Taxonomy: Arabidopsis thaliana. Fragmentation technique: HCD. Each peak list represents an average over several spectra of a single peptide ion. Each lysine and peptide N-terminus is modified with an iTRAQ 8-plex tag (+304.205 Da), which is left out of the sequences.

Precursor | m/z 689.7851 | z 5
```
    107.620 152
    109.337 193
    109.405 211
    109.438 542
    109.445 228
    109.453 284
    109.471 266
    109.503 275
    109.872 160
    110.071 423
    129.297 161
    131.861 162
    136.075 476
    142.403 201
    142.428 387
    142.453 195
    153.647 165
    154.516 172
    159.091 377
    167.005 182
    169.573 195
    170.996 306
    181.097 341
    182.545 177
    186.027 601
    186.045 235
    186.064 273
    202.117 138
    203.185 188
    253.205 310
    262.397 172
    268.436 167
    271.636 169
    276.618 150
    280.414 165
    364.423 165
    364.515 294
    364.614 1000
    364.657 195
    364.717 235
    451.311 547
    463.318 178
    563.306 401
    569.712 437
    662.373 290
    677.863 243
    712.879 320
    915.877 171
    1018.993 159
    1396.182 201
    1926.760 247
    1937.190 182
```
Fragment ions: 451.311 [y1+ +K]; 563.306 [b3+ +SGN]; 662.373 [b4+ +V]; 712.879 [b12++]; 110.071 [H immonium]; 136.075 [Y immonium]; 159.091 [W immonium]
Peptide: SGNVPGVGLMHAPIALLPTAFPEAYWK
Posterior probability: 60%
Lower-ranked matches: none of these, 40%